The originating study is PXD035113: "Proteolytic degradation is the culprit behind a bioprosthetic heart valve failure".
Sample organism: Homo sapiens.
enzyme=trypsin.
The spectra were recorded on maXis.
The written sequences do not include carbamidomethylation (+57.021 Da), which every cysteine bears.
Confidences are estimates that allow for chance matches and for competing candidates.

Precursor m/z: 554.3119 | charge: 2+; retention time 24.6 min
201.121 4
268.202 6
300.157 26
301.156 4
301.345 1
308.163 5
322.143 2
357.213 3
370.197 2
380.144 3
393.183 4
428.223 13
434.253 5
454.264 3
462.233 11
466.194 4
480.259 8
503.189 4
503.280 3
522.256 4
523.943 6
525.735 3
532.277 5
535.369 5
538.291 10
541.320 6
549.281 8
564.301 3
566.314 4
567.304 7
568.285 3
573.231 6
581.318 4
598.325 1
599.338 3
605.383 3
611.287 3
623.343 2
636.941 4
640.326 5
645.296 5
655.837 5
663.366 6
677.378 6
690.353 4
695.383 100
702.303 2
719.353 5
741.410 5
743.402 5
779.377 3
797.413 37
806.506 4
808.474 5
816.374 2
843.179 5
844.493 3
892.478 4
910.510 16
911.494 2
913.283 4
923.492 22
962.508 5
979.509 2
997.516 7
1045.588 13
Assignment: AIDLPGLGHSK, probability 99%
Formula: C49H82N14O15 | Precursor mass error: +0.8 ppm | Share of listed intensity explained: 41% | Backbone bonds with an ion: 6 of 10 | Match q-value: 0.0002 | Source protein: Putative protein-lysine deacylase ABHD14B (ABHD14B, Q96IU4) | Organism: Homo sapiens | Peptide ends: one end was not made by the enzyme
What each peak is: 300.16 = b3+ | 428.22 = y4+ | 541.32 = y5+ | 549.28 = PGLGHS internal | 567.30 = b6+ | 598.33 = y6+ | 677.38 = y7-H2O+ | 695.38 = y7+ | 808.47 = y8+ | 923.49 = y9+